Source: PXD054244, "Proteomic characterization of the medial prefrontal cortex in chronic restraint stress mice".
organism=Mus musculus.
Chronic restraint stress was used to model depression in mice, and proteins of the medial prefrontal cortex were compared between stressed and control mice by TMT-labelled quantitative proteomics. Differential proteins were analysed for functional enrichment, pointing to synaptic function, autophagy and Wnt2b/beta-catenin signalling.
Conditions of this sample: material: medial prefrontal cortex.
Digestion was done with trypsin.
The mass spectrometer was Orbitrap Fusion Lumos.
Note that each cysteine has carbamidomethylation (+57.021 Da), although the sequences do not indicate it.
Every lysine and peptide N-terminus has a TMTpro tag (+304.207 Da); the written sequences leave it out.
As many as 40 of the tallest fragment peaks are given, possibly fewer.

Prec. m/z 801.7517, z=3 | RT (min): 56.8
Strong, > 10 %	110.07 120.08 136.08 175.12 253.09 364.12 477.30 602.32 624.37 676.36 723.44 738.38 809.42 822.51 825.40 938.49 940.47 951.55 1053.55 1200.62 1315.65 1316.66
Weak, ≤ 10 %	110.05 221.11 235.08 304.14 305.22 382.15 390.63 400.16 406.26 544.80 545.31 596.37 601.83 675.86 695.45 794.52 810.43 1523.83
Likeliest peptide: TAFVVEHDFIMATYLADR 99%
Formula: C104[13C]7H168N24[15N]2O31S
Calculated mass: 2402.2265 Da
Bonds covered: 13 of 17
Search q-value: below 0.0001
Source protein: ATP-binding cassette sub-family E member 1 (Abce1, P61222)
Organism: Mus musculus
Measured neutral mass: 2402.233 Da
Fragment assignments:
* 110.07 = immonium H
* 624.37 = b3
* 723.44 = b4
* 175.12 = y1
* 602.32 = b8²⁺
* 951.55 = b6
* 822.51 = b5
* 253.09 = internal-HD
* 1200.62 = y10
* 940.47 = y8
* 477.30 = b2
* 809.42 = y7
* 1316.66 = y11 iso1
* 676.36 = b9²⁺ iso1
* 120.08 = immonium F
* 738.38 = y6
* 1315.65 = y11
* 1053.55 = y9
* 136.08 = immonium Y
* 695.45 = a4
* 406.26 = b1
* 675.86 = b9²⁺
* 596.37 = a3
* 400.16 = internal-HDF
* 545.31 = b7²⁺ iso1
* 544.80 = b7²⁺
* 305.22 = whole tag
* 794.52 = a5
* 304.14 = internal-MAT